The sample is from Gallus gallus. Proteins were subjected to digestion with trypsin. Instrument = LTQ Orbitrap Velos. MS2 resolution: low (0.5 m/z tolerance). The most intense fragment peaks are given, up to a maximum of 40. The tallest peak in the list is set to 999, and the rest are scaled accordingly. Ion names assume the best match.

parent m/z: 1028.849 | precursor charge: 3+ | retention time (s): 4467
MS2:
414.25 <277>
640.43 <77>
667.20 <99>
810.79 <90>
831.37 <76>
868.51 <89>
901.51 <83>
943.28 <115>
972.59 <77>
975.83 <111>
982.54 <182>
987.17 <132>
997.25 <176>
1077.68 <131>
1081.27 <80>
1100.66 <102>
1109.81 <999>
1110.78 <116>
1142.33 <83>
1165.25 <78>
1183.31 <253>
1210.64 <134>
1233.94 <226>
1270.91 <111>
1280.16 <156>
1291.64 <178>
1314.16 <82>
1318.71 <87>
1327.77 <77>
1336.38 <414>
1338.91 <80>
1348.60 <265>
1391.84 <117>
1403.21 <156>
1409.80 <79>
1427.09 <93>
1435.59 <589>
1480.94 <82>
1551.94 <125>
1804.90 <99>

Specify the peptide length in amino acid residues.
A total of 29 residues.

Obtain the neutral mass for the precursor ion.
Taking the proton mass 1.00728 off the m/z and then multiplying by 3 gives 3083.525 Da.

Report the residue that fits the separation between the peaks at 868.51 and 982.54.
For a gap of 114.03, the match is asparagine (N), with residue mass 114.04.

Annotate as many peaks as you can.
414.25 [y4]; 640.43 [y6]; 868.51 [y8]; 901.51 [y17^2+]; 982.54 [y9]; 1109.81 [y21^2+]; 1183.31 [y22^2+]; 1210.64 [y11]; 1233.94 [y23^2+]; 1270.91 [b24-H2O^2+ or b24-NH3^2+]; 1291.64 [y24^2+]; 1336.38 [b25^2+]; 1338.91 [y12]; 1348.60 [y25^2+]; 1391.84 [y26^2+ or y13-H2O]; 1409.80 [y13]; 1435.59 [y27^2+]; 1480.94 [y14]; 1551.94 [y15]

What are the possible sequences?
{"SQSSNDTFPTAM(ox)HIAAAQEVNEVLLPGLK": "99%"}

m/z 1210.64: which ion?
m/z 1210.64 = y11; the last 11 residues (EVNEVLLPGLK), charge 1+.